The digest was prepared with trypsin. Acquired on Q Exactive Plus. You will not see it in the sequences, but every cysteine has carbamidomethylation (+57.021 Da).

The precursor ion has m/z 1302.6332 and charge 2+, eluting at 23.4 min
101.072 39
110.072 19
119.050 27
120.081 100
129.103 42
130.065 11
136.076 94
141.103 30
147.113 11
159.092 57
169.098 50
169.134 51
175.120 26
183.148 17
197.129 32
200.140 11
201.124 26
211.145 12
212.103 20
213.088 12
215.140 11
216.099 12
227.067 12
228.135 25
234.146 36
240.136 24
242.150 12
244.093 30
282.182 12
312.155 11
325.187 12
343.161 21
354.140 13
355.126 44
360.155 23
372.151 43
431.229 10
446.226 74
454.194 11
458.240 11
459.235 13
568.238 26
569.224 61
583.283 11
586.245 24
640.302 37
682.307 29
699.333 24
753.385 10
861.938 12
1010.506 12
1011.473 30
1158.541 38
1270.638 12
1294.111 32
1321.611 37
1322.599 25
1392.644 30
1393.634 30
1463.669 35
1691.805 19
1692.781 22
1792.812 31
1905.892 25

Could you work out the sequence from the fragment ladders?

A precursor at m/z 1302.6332 with charge 2+ means a neutral mass of 2603.252 Da.

For the y series, read from the C-terminus and start from water plus a proton (19.018):
y1 147.113: +128.095 = K
y2 234.146: +87.033 = S
y4 446.226: +212.080 = a gap that fits D + P (order open)
y5 583.283: +137.057 = H
y6 640.302: +57.019 = G
y7 753.385: +113.083 = L/I
y9 1011.473: +258.088 = tentatively E + E
y10 1158.541: +147.068 = F
y11 1321.611: +163.070 = Y
y12 1392.644: +71.033 = A
y13 1463.669: +71.025 = A
y(n) 1792.812: +329.143 = an unread stretch
y(n) 1905.892: +113.080 = L/I
The whole peptide (MH+) lies 698.37 above the last y ion, matching an unread stretch

b series, read from the N-terminus, beginning at a proton (1.007):
b2 244.093: +243.086 = a gap that fits D + Q, or E + N, or G + W (order open)
b3 372.151: +128.058 = Q
b5 586.245: +214.094 = a gap that fits D + V (order open)
b6 699.333: +113.088 = L/I

Putting the steps together: [gap 243.086]Q[gap 214.094]LL[gap 329.143]AAYF[gap 258.088]LGH[gap 212.080]SK. This is not a full sequence. L is written for L/I.

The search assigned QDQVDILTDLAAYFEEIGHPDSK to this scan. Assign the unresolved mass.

QD weighs 243.086, for the gap of 243.086.
VD weighs 214.095, for the gap of 214.094.
TDL weighs 329.159, for the gap of 329.143.
EE weighs 258.085, for the gap of 258.088.
PD weighs 212.080, for the gap of 212.080.
Total: 2603.239 Da calculated, 2603.252 Da from the precursor.

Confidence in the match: secure
Fragment assignments:
120.08 Imm-F
136.08 Imm-Y
446.23 y4
569.22 b5-NH3
355.13 b3-NH3
372.15 b3
129.10 y1-H2O
101.07 a1
1158.54 y10
640.30 y6
1321.61 y11
234.15 y2
1463.67 y13
197.13 int. LT-H2O
1294.11 parent-NH3(2+)
1792.81 y16
1011.47 y9
244.09 b2
1392.64 y12
682.31 b6-NH3
568.24 b5-H2O
1905.89 y17
228.14 int. QV
586.25 b5
699.33 b6
343.16 int. DQV
110.07 Imm-H
1691.81 y15
354.14 b3-H2O
216.10 a2
227.07 b2-NH3
213.09 int. PD
215.14 int. LT
200.14 int. QV-CO
583.28 y5
454.19 b4-NH3
147.11 y1
753.39 y7